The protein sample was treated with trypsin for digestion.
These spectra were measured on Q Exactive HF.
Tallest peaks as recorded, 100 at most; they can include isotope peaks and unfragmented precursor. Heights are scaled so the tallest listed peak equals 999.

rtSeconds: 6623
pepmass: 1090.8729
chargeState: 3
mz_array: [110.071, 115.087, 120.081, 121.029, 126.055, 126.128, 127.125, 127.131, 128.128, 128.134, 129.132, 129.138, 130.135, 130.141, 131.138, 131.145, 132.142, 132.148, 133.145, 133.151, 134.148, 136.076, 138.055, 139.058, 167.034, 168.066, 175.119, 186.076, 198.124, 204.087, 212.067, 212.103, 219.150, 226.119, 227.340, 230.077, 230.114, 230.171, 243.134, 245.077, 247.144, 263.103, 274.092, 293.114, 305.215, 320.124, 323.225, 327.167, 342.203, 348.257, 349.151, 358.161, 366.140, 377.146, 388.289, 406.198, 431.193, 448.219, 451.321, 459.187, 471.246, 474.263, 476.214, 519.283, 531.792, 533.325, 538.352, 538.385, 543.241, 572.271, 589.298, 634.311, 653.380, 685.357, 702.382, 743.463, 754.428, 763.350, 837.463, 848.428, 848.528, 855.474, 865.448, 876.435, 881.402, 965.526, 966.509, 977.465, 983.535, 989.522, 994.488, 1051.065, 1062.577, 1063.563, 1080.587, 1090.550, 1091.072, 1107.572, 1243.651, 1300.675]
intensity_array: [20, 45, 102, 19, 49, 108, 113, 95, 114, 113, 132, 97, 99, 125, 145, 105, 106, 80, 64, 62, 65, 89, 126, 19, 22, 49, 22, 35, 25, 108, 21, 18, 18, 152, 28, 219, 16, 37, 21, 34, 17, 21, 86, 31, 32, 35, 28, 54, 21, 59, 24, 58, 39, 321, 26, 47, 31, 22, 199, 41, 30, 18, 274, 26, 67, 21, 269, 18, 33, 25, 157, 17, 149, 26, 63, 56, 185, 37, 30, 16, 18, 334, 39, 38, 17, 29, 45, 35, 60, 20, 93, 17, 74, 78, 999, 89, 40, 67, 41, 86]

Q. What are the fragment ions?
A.
y7	1080.587
y5	855.474
b3	377.146
b4	476.214
y2	538.352
b2	230.077
y1	451.321
y4	754.428
b5	589.298
internal PQ	226.119
y3	653.380
tag reporter	131.138
tag reporter	129.132
tag reporter	130.141
tag reporter	128.128
tag reporter	128.134
tag reporter	127.125
tag reporter	126.128
tag reporter	132.142
tag reporter	131.145
immonium F	120.081
tag reporter	130.135
tag reporter	129.138
tag reporter	127.131
b8	994.488
immonium Y	136.076
y9	1300.675
tag reporter	132.148
y7-NH3	1063.563
y7-H2O	1062.577
y7-H2O++	531.792
b9	1107.572
tag reporter	134.148
tag reporter	133.145
b6	702.382
tag reporter	133.151
y6	983.535
internal LDE	358.161
internal PQT	327.167
internal IYE	406.198
y6-NH3	966.509
b4-NH3	459.187
y8	1243.651
b7	865.448
internal DFG	320.124
b8-NH3	977.465
internal DE	245.077
internal PQTTD	543.241
cleaved tag	305.215
internal YE	293.114
y5-H2O	837.463
internal ELLD	471.246
y6-H2O	965.526
b6-NH3	685.357
internal IIYE	519.283
b5-NH3	572.271
internal PQ-CO	198.124
a3	349.151
a4	448.219
internal LLD	342.203
internal EL	243.134
internal DF	263.103
b2-H2O	212.067
internal FV-CO	219.150
internal QT-H2O	212.103
internal FV	247.144
internal QT	230.114

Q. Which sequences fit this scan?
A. DNFVIIYELLDELMDFGYPQTTDSK[+304.2071], confident, 99%

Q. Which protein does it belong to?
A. AP-1 complex subunit mu-1 (Ap1m1, Q32Q06), residues 105 to 129.

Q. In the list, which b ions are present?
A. b2, b3, b4, b5, b6, b7, b8 and b9.

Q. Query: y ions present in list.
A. y1, y2, y3, y4, y5, y6, y7, y8 and y9.

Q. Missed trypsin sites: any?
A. None were missed.